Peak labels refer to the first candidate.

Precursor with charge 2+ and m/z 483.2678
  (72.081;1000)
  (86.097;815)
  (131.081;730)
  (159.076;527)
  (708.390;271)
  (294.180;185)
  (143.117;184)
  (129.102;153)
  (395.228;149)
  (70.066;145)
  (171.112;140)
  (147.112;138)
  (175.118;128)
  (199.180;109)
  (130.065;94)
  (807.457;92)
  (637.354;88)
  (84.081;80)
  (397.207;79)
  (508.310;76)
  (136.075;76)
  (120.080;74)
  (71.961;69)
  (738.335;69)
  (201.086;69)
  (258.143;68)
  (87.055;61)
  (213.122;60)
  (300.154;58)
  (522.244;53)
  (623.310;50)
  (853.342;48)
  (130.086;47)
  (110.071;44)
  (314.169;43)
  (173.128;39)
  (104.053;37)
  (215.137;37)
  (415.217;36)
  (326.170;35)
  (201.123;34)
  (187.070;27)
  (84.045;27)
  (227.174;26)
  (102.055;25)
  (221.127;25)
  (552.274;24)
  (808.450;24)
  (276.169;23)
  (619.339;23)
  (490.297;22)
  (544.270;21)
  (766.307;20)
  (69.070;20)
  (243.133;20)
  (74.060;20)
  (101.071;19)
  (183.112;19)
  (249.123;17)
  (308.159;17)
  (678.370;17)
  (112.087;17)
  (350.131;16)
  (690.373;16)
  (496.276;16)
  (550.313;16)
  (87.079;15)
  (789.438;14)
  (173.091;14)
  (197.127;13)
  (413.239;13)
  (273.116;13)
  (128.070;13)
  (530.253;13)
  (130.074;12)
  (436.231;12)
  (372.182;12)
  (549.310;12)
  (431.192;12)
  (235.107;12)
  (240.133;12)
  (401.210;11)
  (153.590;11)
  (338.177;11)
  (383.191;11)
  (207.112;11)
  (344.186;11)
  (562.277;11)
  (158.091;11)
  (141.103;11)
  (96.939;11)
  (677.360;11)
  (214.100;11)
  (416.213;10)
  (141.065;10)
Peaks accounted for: 147.112 is y1+ +K | 294.180 is y2+ +F | 395.228 is y3+ +T | 508.310 is y4+ +L | 637.354 is y5+ +E | 708.390 is y6+ +A | 807.457 is y7+ +V | 159.076 is b2+ +SA | 258.143 is b3+ +V | 129.102 is y1-H2O+ | 130.086 is y1-NH3+ | 276.169 is y2-H2O+ | 490.297 is y4-H2O+ | 619.339 is y5-H2O+ | 690.373 is y6-H2O+ | 141.065 is b2-H2O+ | 240.133 is b3-H2O+ | 131.081 is a2+ | 143.117 is int AV-CO | 171.112 is int AV | 173.091 is int AE-CO | 197.127 is int LT-H2O | 201.086 is int AE | 215.137 is int LT | 221.127 is int TF-CO | 243.133 is int EL | 249.123 is int TF | 300.154 is int VAE | 314.169 is int AEL | 413.239 is int VAEL | 415.217 is int AELT | 72.081 is imm V | 74.060 is imm T | 84.045 is imm E-H2O | 84.081 is imm K-NH3 | 86.097 is imm L/I | 102.055 is imm E | 120.080 is imm F
Best match: SAVAELTFK
Certainty: secure, 99%
Modified residues: none | Chemical formula: C44H72N10O14 | Error: -2.0 ppm | Cleavages seen: 7 of 8 | Protein match: Putative 3-hydroxyisobutyrate dehydrogenase (NITMOv2_2331, A0A0K2GCR0) | Residues: 284-292 | Organism: Nitrospira moscoviensis | Precursor neutral mass: 964.521 Da

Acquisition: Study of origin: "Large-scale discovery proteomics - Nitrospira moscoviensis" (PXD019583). Sampled organism(s): Nitrospira moscoviensis. Soluble proteins: bead/sonication lysis, TCA precipitation, urea, DTT/IAM, trypsin, high pH RP fractionation (8 fractions). Membranes: French press, ultracentrifugation, DDM solubilisation, LysC/trypsin/chymotrypsin digests, Oasis HLB. Nano-LC DDA on Q Exactive Plus, duplicate injections. Experimental condition: run type: fraction series; strain: M-1; genome: NZ_CP011801.1; material: cells; medium: NOB mineral salts medium with nitrite; setting: membrane bioreactor, steady state; extract: soluble protein fraction, high pH reversed-phase fractionated; fraction: high pH fraction 3. Cleaved with trypsin.